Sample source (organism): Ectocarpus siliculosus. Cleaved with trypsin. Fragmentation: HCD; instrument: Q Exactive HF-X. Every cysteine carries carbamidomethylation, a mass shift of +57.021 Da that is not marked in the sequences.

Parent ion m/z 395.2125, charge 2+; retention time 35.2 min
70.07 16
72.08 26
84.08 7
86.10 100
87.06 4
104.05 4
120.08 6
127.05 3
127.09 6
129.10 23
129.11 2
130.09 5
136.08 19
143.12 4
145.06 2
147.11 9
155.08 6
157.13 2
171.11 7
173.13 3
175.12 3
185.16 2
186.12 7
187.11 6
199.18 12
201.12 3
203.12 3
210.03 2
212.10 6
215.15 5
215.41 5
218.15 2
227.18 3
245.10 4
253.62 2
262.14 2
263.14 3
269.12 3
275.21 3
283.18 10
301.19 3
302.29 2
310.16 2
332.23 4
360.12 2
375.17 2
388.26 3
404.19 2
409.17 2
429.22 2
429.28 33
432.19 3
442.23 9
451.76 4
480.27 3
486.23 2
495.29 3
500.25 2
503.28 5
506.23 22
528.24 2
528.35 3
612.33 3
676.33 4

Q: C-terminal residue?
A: That is lysine (K).

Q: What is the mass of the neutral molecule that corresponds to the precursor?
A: The m/z less the proton mass (1.00728), all multiplied by 2, is 788.410 Da.

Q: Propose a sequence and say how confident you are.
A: LGLPM(+15.99)DK - very high

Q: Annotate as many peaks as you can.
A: 147.11 = y1, 262.14 = y2, 409.17 = y3, 506.23 = y4, 253.62 = y4++, 310.16 = y5++, 676.33 = y6, 171.11 = b2, 129.10 = y1-H2O, 130.09 = y1-NH3, 442.23 = y4-CH4SO, 612.33 = y6-CH4SO, 143.12 = a2, 360.12 = internal PM(+15.99)D, 70.07 = P immonium, 84.08 = K-NH3 immonium, 86.10 = L/I immonium, 104.05 = M immonium